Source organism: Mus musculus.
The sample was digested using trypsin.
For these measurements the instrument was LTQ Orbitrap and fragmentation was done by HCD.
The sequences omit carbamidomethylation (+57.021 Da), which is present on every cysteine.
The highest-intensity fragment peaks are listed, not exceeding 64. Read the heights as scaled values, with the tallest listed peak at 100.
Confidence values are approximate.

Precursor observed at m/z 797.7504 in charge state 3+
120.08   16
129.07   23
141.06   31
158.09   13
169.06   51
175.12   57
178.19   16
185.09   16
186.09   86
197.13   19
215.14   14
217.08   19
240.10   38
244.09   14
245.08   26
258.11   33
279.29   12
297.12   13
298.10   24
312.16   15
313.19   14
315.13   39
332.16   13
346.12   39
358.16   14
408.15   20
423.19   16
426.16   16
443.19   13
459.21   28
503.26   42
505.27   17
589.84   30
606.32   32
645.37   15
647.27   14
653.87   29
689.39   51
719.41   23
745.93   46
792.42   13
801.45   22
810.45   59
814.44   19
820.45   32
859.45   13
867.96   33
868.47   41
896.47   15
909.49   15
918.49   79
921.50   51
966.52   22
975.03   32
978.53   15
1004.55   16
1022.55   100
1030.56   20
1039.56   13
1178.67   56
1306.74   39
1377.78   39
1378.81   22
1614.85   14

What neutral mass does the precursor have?
Neutral mass = 3 × (m/z − 1.00728) = 2390.229 Da.

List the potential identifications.
ANEQLTDELAQK(+28.03)TTTLTTTQR
Est. probability: 0.90
Runners-up: none

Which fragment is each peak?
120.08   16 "unassigned"
129.07   23 "unassigned"
141.06   31 "unassigned"
158.09   13 "a2"
169.06   51 "b2-NH3"
175.12   57 "y1"
178.19   16 "unassigned"
185.09   16 "unassigned"
186.09   86 "b2"
197.13   19 "int. LT-H2O"
215.14   14 "int. LT"
217.08   19 "int. TD"
240.10   38 "int. EQ-H2O"
244.09   14 "int. NE"
245.08   26 "int. DE"
258.11   33 "int. EQ"
279.29   12 "unassigned"
297.12   13 "b3-H2O"
298.10   24 "b3-NH3"
312.16   15 "unassigned"
313.19   14 "int. LAQ"
315.13   39 "b3"
332.16   13 "unassigned"
346.12   39 "int. TDE"
358.16   14 "int. DEL"
408.15   20 "unassigned"
423.19   16 "unassigned"
426.16   16 "b4-NH3"
443.19   13 "b4"
459.21   28 "int. LTDE"
503.26   42 "y9-NH3++"
505.27   17 "y4"
589.84   30 "y10++"
606.32   32 "y5"
645.37   15 "y11-NH3++"
647.27   14 "unassigned"
653.87   29 "y11++"
689.39   51 "y12++"
719.41   23 "y6"
745.93   46 "y13++"
792.42   13 "unassigned"
801.45   22 "y14-H2O++"
810.45   59 "y14++"
814.44   19 "unassigned"
820.45   32 "y7"
859.45   13 "y15-NH3++"
867.96   33 "y15++"
868.47   41 "unassigned"
896.47   15 "unassigned"
909.49   15 "y16-H2O++"
918.49   79 "y16++"
921.50   51 "y8"
966.52   22 "y17-NH3++"
975.03   32 "y17++"
978.53   15 "unassigned"
1004.55   16 "y9-H2O"
1022.55   100 "y9"
1030.56   20 "y18-NH3++"
1039.56   13 "unassigned"
1178.67   56 "y10"
1306.74   39 "y11"
1377.78   39 "y12"
1378.81   22 "unassigned"
1614.85   14 "unassigned"

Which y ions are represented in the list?
y1, y4, y5, y6, y7, y8, y9, y10, y11, y12, y13, y14, y15, y16 and y17.

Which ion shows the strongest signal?
At m/z 1022.55: y9, corresponding to the last 9 residues (TTTLTTTQR), charge 1+.